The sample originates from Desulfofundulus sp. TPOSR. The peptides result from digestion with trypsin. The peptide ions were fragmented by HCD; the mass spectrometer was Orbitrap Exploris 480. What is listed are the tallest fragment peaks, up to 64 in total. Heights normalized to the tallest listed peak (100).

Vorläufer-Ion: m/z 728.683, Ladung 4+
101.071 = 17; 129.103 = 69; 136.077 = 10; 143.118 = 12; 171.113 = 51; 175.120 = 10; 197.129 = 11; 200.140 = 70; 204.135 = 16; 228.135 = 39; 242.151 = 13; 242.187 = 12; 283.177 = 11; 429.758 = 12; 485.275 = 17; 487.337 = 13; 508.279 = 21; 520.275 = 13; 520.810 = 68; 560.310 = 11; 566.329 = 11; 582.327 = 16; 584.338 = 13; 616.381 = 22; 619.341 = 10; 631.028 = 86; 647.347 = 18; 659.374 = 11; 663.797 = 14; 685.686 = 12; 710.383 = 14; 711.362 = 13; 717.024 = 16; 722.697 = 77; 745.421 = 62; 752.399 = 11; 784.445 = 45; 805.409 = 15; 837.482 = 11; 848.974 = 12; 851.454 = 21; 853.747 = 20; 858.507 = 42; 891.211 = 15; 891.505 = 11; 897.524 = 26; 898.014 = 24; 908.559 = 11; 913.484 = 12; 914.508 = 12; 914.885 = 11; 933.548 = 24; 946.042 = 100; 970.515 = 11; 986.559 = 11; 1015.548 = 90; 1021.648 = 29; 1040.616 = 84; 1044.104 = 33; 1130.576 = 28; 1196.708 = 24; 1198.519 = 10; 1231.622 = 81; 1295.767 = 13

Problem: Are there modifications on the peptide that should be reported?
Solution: The answer is no.

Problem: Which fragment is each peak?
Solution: y2 +GK at 204.135, y5 +IQD at 560.310, y6 +V at 659.374, y10 at 1040.616, y10²⁺ at 520.810, y12 +GV at 1196.708, y13 +V at 1295.767, y17²⁺ at 848.974, y17³⁺ at 566.329, y18²⁺ +P at 897.524, y19²⁺ +P at 946.042, y19³⁺ at 631.028, y21²⁺ +PV at 1044.104, y29³⁺ at 933.548, b2 +IG at 171.113, b3 +A at 242.151, b6 +GSV at 485.275, b7 +V at 584.338, b11 at 1021.648, b18²⁺ at 858.507, y1-H2O at 129.103, y20-H2O²⁺ at 986.559, a2 at 143.118, int(PV) at 197.129, int(LK) at 242.187, int(PGK) at 283.177, imm. Q at 101.071

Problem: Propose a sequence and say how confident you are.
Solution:
1. IGAGSVVLKPVPPNSTVVGVPGKVVIQDGK [0.99]

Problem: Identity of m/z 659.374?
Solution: m/z 659.374 corresponds to y6, i.e. the last 6 residues (VIQDGK), charge 1+.

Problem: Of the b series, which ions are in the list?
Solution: b2, b3, b6, b7, b11 and b18.

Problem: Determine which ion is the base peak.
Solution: That peak, m/z 946.042, is y19²⁺: the last 19 residues (PPNSTVVGVPGKVVIQDGK), charge 2+.